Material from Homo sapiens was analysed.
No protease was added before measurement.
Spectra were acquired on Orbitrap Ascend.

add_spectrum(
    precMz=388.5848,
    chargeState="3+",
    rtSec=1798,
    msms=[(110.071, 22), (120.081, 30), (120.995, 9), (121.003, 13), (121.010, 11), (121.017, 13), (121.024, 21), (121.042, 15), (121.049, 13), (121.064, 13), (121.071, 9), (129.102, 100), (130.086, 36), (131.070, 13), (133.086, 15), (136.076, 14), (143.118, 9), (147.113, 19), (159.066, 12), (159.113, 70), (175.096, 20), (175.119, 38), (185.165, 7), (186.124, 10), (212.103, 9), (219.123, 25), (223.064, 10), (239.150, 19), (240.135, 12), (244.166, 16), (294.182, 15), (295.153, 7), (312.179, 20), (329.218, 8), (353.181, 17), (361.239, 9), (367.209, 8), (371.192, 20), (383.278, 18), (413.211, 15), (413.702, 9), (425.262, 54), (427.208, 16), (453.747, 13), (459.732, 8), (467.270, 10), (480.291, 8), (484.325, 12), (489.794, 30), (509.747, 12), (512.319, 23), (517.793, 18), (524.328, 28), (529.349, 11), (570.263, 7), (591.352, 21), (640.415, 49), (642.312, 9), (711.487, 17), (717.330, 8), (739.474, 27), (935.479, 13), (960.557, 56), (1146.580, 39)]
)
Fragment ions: 175.12 y1 +R | 312.18 y2 +H | 425.26 y3 +I | 524.33 y4 +V | 383.28 b3 +RII | 512.32 b4 +E | 640.42 b5 +K | 295.15 y2-NH3 | 361.24 b6-H2O 2+ | 484.33 a4 | 110.07 imm. H
Assignment: RIIEKVIHR
Est. probability: 99%
Mods: none | Calculated mass: 1162.7299 Da | Precursor mass error: +2.3 ppm | Observed mass: 1162.733 Da